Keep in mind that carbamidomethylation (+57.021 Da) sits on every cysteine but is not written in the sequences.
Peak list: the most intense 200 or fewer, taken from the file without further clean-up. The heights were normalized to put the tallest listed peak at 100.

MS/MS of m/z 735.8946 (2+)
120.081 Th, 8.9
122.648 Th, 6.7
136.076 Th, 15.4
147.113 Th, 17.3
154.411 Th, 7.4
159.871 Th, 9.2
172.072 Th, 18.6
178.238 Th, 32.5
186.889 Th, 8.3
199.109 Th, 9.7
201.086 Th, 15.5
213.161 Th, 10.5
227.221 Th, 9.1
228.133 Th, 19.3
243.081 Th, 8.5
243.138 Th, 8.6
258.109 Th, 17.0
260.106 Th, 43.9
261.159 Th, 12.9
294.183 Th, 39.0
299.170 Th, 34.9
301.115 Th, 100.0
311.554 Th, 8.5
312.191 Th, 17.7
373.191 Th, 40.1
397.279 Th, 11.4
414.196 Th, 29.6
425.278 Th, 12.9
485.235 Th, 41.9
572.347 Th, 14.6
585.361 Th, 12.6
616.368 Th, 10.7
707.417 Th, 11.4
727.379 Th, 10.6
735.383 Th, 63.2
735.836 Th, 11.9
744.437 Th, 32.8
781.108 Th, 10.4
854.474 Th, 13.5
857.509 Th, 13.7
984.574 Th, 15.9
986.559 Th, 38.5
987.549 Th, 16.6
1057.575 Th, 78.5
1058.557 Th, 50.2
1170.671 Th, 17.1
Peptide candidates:
1) [+43.0058]-GAELAELQEQVIK	good
Mods: carbamylation on the N-terminus
Molecular formula: C63H107N17O23
Theoretical neutral mass: 1469.7726 Da
Backbone bonds with an ion: 7 of 12
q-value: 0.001
Protein's organism: Trichoplusia ni
Neutral mass: 1469.775 Da
Matched peaks:
301.12 b3
485.24 b5
986.56 y8
414.20 b4
228.13 int(QV)
172.07 b2
147.11 y1
1170.67 y10
258.11 int(QE)
201.09 int(AE)
857.51 y7
616.37 y5
727.38 precursor-NH3(2+)
213.16 int(VI)

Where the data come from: Species listed for the study: Spodoptera frugiperda and Trichoplusia ni. The proteins had been digested by trypsin. Processing: isotope clusters collapsed and converted to charge 1; other peaks left as measured.